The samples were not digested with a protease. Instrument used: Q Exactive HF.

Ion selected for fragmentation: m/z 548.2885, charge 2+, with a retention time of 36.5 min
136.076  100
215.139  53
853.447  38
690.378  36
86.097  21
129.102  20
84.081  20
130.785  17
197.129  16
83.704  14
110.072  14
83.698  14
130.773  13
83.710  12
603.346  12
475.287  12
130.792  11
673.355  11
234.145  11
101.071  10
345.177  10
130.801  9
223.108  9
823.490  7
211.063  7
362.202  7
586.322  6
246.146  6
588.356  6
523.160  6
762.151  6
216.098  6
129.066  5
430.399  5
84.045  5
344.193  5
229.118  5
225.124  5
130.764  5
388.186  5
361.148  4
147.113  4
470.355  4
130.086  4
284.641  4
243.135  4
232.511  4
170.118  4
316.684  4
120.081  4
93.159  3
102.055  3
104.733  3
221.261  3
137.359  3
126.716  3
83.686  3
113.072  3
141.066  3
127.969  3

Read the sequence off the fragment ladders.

The neutral mass of the precursor (m/z 548.2885, 2+) is 1094.562 Da.

The y ions, taken from the C-terminus, build up from water plus a proton (19.018):
y1 147.113: +128.095 = K
y2 234.145: +87.032 = S
y3 362.202: +128.057 = Q
y4 475.287: +113.085 = L/I
y5 603.346: +128.059 = Q
y6 690.378: +87.032 = S
y7 853.447: +163.069 = Y
MH+ exceeds the last y ion by 242.12, corresponding to maybe E + L/I, or K + N; order not shown

The steps fix (242.12 Da)YSQLQSK, where a mass stands for residues that they leave open. L = Leu or Ile.

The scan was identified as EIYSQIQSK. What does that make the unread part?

- EI: calculated 242.127, observed 242.12
Whole peptide: calculated 1094.561 Da, measured 1094.562.

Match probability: 99%
Assigned peaks:
* 84.05 = imm. E-H2O
* 84.08 = imm. K-NH3
* 86.10 = imm. L/I
* 101.07 = imm. Q
* 102.06 = a1
* 129.10 = y1-H2O
* 130.09 = y1-NH3
* 136.08 = imm. Y
* 147.11 = y1
* 215.14 = a2
* 216.10 = internal-SQ
* 225.12 = b2-H2O
* 234.15 = y2
* 243.14 = b2
* 344.19 = y3-H2O
* 345.18 = y3-NH3
* 362.20 = y3
* 388.19 = b3-H2O
* 475.29 = y4
* 586.32 = y5-NH3
* 603.35 = y5
* 673.36 = y6-NH3
* 690.38 = y6
* 853.45 = y7